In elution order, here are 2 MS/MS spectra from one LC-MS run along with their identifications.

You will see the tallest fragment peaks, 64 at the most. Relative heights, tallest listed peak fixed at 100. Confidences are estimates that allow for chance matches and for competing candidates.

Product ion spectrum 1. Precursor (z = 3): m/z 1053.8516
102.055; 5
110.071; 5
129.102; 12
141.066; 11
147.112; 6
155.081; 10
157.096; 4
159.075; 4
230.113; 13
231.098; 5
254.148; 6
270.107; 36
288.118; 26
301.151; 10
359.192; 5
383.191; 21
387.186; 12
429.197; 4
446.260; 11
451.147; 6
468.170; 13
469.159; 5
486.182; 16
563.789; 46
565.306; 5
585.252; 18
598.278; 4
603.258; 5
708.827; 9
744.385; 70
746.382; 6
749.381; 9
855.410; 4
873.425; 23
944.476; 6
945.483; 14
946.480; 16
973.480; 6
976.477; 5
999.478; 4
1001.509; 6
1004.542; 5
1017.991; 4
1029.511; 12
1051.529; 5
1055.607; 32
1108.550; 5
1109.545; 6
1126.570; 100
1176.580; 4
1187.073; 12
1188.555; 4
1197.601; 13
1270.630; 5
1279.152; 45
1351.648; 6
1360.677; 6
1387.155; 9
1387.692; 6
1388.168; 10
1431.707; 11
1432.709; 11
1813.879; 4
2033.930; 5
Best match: GTEVSEPSPPVRDPEGVTQAPGVEPSNGLEK
Match confidence: 90%
Calculated monoisotopic mass: 3158.5368 Da; Explained intensity: 68%; Residues whose order the peaks leave open: G1-T2, S5-E6, P7-D13, P14-Q19, G22-V23, P25-N27, G28-E30
Fragment assignments: Imm-E at 102.055, y1-H2O at 129.102, b2-H2O at 141.066, y1 at 147.112, int(PG) at 155.081, int(GV) at 157.096, b2 at 159.075, int(TQ) at 230.113, int(TE) at 231.098, int(PGV) at 254.148, b3-H2O at 270.107, b3 at 288.118, int(TQA) at 301.151, a4 at 359.192, int(PEGV) at 383.191, b4 at 387.186, y4 at 446.260, y11^2 at 563.789, int(PPVRD) at 565.306, b6-H2O at 585.252, int(PSNGLE) at 598.278, b6 at 603.258, y7 at 744.385, y8-H2O at 855.410, y8 at 873.425, y10 at 1029.511, y11-H2O at 1108.550, y11-NH3 at 1109.545, y11 at 1126.570, y12 at 1197.601, y25-NH3^2 at 1270.630, y25^2 at 1279.152, b13 at 1351.648

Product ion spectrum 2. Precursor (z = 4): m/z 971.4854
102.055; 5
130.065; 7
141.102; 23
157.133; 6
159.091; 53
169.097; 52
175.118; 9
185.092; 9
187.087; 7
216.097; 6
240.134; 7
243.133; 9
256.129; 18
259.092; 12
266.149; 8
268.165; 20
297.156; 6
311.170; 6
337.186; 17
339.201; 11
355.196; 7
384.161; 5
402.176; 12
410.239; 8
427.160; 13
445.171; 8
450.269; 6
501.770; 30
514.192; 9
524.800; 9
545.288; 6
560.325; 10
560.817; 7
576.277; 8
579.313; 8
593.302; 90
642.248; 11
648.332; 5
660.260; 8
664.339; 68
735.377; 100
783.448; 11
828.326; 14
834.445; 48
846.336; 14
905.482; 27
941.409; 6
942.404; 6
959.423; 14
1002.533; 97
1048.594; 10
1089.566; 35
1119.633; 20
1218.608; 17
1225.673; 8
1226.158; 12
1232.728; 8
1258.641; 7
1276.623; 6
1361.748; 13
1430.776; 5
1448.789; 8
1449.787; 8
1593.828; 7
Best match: EEWSQWLGGSSWPGYVRPLPPAAIESPAVAAPAYSR
Match confidence: 90%
Calculated monoisotopic mass: 3881.9166 Da; Explained intensity: 85%; Residues whose order the peaks leave open: S4-Q5, G8-A23, P32-S35
Fragment assignments: a1 at 102.055, int(PA-CO) at 141.102, Imm-W at 159.091, int(PA) at 169.097, y1 at 175.118, int(SP) at 185.092, int(SQ) at 216.097, int(PAA) at 240.134, int(IE) at 243.133, int(SPA) at 256.129, b2 at 259.092, int(PPA) at 266.149, int(PAV) at 268.165, y5^2 at 297.156, int(AAPA) at 311.170, int(PPAA) at 337.186, int(PAVA) at 339.201, int(SPAV) at 355.196, int(WSQ) at 402.176, int(PAVAA) at 410.239, b3-H2O at 427.160, b3 at 445.171, int(PPAAI) at 450.269, y10^2 at 501.770, b4-H2O at 514.192, y11^2 at 545.288, y5-NH3 at 576.277, int(PPAAIE) at 579.313, y5 at 593.302, b5-H2O at 642.248, b5 at 660.260, y6 at 664.339, y7 at 735.377, b6-H2O at 828.326, y8 at 834.445, b6 at 846.336, y9 at 905.482, b7-H2O at 941.409, b7-NH3 at 942.404, b7 at 959.423, y10 at 1002.533, y11 at 1089.566, y12 at 1218.608, b23^2 at 1276.623

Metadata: Taxonomy: Homo sapiens. Sample details: run type: fraction series; strain: MHCC97H; material: cells; health: hepatocellular carcinoma; method: Q Exactive, data-dependent LC-MS/MS. Fragmentation method: HCD.